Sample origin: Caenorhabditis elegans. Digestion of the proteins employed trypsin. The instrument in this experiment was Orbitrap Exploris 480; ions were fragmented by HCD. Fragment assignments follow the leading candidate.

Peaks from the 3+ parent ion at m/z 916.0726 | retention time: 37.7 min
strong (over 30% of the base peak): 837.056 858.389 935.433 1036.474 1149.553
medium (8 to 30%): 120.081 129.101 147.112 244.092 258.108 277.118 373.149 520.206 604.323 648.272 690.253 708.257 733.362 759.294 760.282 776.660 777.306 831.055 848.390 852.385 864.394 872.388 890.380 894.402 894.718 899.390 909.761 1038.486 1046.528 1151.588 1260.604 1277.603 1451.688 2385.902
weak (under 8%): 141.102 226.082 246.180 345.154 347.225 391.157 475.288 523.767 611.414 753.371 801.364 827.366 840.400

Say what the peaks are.
mz,ion
147.112,y1 +K
246.180,y2 +V
347.225,y3 +T
475.288,y4 +Q
604.323,y5 +E
733.362,y6 +E
848.390,y7 +D
935.433,y8 +S
1036.474,y9 +T
1149.553,y10 +L
1277.603,y11 +Q
1451.688,y13 +SS
244.092,b2 +EN
391.157,b3 +F
520.206,b4 +E
648.272,b5 +Q
777.306,b6 +E
890.380,b7 +I
129.101,y1-H2O
1260.604,y11-NH3
226.082,b2-H2O
373.149,b3-H2O
759.294,b6-H2O
760.282,b6-NH3
872.388,b7-H2O
258.108,int(EQ)
277.118,int(FE)
120.081,imm. F

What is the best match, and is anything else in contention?
1) ENFEQEIGSNM[Oxidation]SSQLTSDEEQTVK 99%